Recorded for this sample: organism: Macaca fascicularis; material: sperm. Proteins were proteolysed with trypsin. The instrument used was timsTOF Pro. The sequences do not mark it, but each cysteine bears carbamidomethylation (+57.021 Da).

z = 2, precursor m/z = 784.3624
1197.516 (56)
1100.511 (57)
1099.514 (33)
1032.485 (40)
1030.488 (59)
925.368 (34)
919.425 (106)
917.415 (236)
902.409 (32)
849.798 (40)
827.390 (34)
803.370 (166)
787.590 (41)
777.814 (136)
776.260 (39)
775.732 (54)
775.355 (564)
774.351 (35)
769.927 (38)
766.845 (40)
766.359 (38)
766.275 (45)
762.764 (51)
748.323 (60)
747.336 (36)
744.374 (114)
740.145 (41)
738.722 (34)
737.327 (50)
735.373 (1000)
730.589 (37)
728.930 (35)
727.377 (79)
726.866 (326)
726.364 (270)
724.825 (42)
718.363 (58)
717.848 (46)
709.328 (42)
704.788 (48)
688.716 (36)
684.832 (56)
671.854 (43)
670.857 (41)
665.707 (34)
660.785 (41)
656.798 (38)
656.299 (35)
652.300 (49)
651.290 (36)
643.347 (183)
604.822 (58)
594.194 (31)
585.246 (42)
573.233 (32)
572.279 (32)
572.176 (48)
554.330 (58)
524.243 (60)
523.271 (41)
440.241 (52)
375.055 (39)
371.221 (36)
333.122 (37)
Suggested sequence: EKLS[Phospho]INCPSQGVR
Assignment confidence: strong
Lower-ranked matches: nothing close
Monoisotopic mass: 1566.7225 Da | Precursor mass error: -7.8 ppm | Bonds covered: 5 of 12 | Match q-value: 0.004 | Precursor neutral mass: 1566.710 Da | Residues the ladder does not order: E1-L3, P8-R13
Assigned peaks: parent-H3PO4^2 = 735.373, parent-H2O^2 = 775.355, y8 = 917.415, y6 = 643.347, y7 = 803.370, b6-NH3 = 748.323, y9 = 1030.488, y10 = 1197.516, b4-H3PO4 = 440.241, y12-H3PO4^2 = 670.857, b3 = 371.221, b6-H2O = 747.336, b7 = 925.368, b7-H3PO4 = 827.390, y10-H3PO4 = 1099.514